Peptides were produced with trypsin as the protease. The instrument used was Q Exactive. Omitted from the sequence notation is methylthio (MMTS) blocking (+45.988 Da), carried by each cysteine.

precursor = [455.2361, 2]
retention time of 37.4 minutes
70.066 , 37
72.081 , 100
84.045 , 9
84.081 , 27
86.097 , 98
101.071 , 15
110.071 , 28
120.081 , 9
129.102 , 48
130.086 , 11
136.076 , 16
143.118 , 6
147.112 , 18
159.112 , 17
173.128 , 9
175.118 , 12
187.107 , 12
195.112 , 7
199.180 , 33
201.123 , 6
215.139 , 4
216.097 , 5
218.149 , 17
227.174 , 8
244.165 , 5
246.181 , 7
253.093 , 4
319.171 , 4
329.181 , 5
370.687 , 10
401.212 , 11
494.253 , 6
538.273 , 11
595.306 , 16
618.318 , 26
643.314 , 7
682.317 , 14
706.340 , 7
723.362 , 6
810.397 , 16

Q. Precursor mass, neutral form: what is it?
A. 908.458 Da, which is the difference m/z − 1.00728 multiplied by 2.

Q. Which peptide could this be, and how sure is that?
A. VSQTFEAK
Certainty: high

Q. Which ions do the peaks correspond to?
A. 72.081 (Imm-V) | 84.045 (Imm-E-H2O) | 84.081 (Imm-K-NH3) | 101.071 (Imm-Q) | 120.081 (Imm-F) | 129.102 (y1-H2O) | 130.086 (y1-NH3) | 147.112 (y1) | 159.112 (a2) | 187.107 (b2) | 201.123 (y2-NH3) | 218.149 (y2) | 329.181 (y3-H2O) | 595.306 (y5) | 706.340 (y6-NH3) | 723.362 (y6) | 810.397 (y7)